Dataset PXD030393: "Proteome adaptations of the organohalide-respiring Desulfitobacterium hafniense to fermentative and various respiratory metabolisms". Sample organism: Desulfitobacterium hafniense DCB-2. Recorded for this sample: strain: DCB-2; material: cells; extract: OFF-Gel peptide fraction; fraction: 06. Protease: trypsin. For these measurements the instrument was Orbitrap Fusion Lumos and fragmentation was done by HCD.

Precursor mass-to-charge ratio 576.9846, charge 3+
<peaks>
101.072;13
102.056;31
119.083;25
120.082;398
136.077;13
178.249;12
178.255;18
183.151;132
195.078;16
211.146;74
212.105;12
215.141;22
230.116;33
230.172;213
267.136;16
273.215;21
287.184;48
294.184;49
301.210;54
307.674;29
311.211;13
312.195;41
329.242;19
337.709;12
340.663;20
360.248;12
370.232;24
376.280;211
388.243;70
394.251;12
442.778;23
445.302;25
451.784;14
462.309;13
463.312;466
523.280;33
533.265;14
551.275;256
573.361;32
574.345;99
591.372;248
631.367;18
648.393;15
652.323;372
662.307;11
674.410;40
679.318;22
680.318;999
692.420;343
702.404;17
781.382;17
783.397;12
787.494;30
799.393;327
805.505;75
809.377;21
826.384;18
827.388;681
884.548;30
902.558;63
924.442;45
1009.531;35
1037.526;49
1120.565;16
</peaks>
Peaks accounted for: 101.072 is Imm-Q, 102.056 is Imm-E, 120.082 is Imm-F, 183.151 is int. PL-CO, 211.146 is int. PL, 212.105 is int. TQ-H2O, 215.141 is int. LT, 230.116 is int. TQ, 230.172 is cleaved tag, 273.215 is a1, 287.184 is y3-H2O 2+, 294.184 is int. PLT-H2O, 301.210 is b1, 312.195 is int. PLT, 337.709 is y4-H2O 2+, 360.248 is a2, 370.232 is b2-H2O, 376.280 is y1, 388.243 is b2, 394.251 is y5-H2O 2+, 442.778 is y6-H2O 2+, 445.302 is y2-H2O, 451.784 is y6 2+, 463.312 is y2, 523.280 is a3, 533.265 is b3-H2O, 551.275 is b3, 573.361 is y3-H2O, 574.345 is y3-NH3, 591.372 is y3, 652.323 is a4, 662.307 is b4-H2O, 674.410 is y4-H2O, 680.318 is b4, 692.420 is y4, 787.494 is y5-H2O, 799.393 is a5, 805.505 is y5, 809.377 is b5-H2O, 827.388 is b5, 884.548 is y6-H2O, 902.558 is y6, 924.442 is b6, 1009.531 is a7, 1037.526 is b7, 1120.565 is b8-H2O
Sequence: (tmt)-ASM(diox)EFPLTQSK(tmt), probable
Precursor error: +8.7 ppm; Backbone bonds with an ion: 10 of 10; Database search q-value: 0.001; Protein match: Urocanate reductase (Dhaf_4309, B8FUP4); Neutral mass: 1727.932 Da